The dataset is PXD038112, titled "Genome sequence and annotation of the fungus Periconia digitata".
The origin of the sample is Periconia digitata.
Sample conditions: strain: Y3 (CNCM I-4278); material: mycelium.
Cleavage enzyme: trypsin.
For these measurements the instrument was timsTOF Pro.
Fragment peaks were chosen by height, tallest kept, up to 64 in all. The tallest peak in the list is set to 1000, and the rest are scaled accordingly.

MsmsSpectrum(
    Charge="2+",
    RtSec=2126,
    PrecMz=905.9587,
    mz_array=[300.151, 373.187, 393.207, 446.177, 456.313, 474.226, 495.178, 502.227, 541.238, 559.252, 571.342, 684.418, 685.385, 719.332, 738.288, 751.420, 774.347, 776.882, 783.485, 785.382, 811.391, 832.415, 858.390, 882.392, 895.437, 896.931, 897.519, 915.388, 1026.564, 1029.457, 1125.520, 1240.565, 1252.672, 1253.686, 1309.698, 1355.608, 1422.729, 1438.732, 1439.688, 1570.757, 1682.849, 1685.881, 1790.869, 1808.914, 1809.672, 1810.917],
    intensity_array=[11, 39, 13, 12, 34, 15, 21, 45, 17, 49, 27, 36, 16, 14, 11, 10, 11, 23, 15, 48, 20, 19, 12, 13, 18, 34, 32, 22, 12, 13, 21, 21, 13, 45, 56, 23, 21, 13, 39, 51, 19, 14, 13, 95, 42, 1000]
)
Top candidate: GAIMEGPEENVLDPLVK
Conf.: 0.99
Close rivals: n/a
Formula: C79H131N19O27S | Calculated monoisotopic mass: 1809.9183 Da | Explained intensity: 71% | Protein: Importin-95 (PDIGIT_LOCUS9614, A0A9W4UHX7) | Position in protein: 393-409 | Protein's organism: Periconia digitata | Termini: one end was not made by the enzyme | Residues whose order the peaks leave open: G1-A2, P7-E8, P14-K17
Interpreted peaks: y4+ at 456.313, y5+ at 571.342, y6+ at 684.418, y7+ at 783.485, y8+ at 897.519, y9+ at 1026.564, y11+ at 1252.672, y12+ at 1309.698, y13+ at 1438.732, y14++ at 785.382, y15+ at 1682.849, b4+ at 373.187, b5+ at 502.227, b6+ at 559.252, b12+ at 1240.565, b13+ at 1355.608, y14-NH3++ at 776.882, b6-H2O+ at 541.238, parent+ at 1810.917